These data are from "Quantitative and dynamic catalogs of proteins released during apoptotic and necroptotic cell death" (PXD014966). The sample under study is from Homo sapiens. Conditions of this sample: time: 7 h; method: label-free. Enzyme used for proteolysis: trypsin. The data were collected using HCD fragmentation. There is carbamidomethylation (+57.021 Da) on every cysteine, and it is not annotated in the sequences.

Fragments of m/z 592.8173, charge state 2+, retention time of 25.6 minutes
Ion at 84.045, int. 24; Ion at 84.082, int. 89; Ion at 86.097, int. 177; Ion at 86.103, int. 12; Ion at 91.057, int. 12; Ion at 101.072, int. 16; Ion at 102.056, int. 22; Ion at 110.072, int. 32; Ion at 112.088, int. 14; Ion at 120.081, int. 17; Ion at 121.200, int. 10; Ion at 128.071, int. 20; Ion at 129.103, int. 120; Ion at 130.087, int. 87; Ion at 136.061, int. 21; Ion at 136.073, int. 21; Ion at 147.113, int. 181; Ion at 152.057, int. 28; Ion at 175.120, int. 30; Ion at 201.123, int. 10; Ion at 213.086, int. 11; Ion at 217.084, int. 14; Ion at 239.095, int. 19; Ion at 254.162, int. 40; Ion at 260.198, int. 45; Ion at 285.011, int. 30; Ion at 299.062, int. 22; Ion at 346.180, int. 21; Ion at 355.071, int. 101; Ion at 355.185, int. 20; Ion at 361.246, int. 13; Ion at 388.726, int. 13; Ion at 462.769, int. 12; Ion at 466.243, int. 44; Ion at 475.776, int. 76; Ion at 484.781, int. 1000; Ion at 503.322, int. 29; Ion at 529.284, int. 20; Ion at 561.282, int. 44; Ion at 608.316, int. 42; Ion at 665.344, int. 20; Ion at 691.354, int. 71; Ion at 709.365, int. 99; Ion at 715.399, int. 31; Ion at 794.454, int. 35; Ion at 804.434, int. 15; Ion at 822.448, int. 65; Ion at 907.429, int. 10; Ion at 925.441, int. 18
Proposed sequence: TDPRPDAATIK
Estimated probability: 0.99
Modified residues: none
Elemental formula: C50H85N15O18
Mass error: +0.3 ppm
Matched intensity: 70%
Bonds covered: 6 of 10
Neutral mass: 1183.620 Da
Order not shown by the fragments: T1-D2, P3-R4, P5-D6
Peak annotations:
147.113 y1+
260.198 y2+
361.246 y3+
503.322 y5+
715.399 y7+
484.781 y9++
217.084 b2+
925.441 b9+
129.103 y1-H2O+
130.087 y1-NH3+
475.776 y9-H2O++
907.429 b9-H2O+
213.086 internal-DP
254.162 internal-PR
466.243 internal-DPRP
608.316 internal-PRPDAA
84.082 imm K-NH3
86.097 imm L/I
112.088 imm R-NH3